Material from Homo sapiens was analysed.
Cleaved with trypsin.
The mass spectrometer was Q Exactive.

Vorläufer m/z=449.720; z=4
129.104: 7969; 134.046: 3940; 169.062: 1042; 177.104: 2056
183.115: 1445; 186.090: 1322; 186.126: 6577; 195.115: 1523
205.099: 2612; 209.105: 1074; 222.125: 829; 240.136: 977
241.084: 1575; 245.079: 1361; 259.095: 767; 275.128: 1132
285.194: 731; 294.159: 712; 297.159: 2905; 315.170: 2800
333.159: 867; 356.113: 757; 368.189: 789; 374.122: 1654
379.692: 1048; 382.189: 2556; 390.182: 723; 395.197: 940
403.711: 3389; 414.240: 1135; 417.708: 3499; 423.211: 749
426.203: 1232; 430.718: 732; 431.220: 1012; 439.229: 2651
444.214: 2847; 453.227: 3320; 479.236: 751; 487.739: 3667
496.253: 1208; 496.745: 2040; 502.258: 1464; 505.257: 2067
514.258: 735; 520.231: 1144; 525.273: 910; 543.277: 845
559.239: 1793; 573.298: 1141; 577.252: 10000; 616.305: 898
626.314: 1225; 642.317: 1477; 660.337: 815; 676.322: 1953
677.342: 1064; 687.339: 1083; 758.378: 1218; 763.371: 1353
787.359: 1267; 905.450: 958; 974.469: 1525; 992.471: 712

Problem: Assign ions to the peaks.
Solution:
ion	m/z
y1	134.046
a2	177.104
internal GQ	186.090
internal GK	186.126
b2	205.099
internal HA	209.105
internal EE-H2O	241.084
y2-H2O	245.079
internal EE	259.095
internal HH	275.128
internal VGK	285.194
internal GVH	294.159
internal SQV-H2O	297.159
internal SQV	315.170
b3	333.159
y3-H2O	374.122
b7++	382.189
b4	390.182
internal VGKE	414.240
b8++	417.708
internal GVHH	431.220
internal GKEE	444.214
b9++	453.227
b10-H2O++	487.739
b10++	496.745
y4	520.231
y5-H2O	559.239
y5	577.252
b6	626.314
y6	676.322
b15-H2O++	758.378
b7	763.371
y7-NH3	787.359
b9	905.450
b10-H2O	974.469
b10	992.471

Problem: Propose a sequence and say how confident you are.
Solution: FGQGVHHAASQVGKEED
Probability: 99%